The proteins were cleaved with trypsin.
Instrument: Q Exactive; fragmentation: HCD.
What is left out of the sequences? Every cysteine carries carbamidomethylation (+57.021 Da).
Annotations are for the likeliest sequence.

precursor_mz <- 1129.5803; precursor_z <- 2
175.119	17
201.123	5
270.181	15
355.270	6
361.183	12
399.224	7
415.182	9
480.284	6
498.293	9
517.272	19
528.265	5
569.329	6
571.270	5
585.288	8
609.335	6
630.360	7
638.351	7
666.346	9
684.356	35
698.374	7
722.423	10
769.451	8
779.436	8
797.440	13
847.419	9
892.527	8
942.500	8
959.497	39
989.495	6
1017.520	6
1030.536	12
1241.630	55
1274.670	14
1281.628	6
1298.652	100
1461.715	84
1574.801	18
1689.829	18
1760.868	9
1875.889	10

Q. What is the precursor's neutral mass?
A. Take the m/z, subtract 1.00728, multiply what remains by 2, and you get 2257.146 Da.

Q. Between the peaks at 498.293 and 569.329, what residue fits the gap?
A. Observed difference: 71.036. Matching residue: alanine (A). Residue mass: 71.037.

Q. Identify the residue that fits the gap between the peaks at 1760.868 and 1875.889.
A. The difference is 115.021, which corresponds to aspartate (D), residue mass 115.027.

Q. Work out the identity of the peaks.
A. 175.12 y1, 270.18 b3, 361.18 y3, 399.22 internal GLLD, 415.18 internal LDAD, 480.28 b5-H2O, 498.29 b5, 517.27 y5, 569.33 b6, 630.36 y6, 666.35 b7-H2O, 684.36 b7, 779.44 b8-H2O, 797.44 b8, 942.50 b9-H2O, 959.50 y9, 1017.52 b10, 1030.54 y10, 1241.63 y12, 1298.65 y13, 1461.72 y14, 1574.80 y15, 1689.83 y16, 1760.87 y17, 1875.89 y18

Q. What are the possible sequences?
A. VGLLDADIYGPNAPTMLGVADR (secure, 99%)

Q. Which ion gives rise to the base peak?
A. m/z 1298.652 corresponds to y13, i.e. the last 13 residues (GPNAPTMLGVADR), charge 1+.

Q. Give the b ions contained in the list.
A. b3, b5, b6, b7, b8 and b10.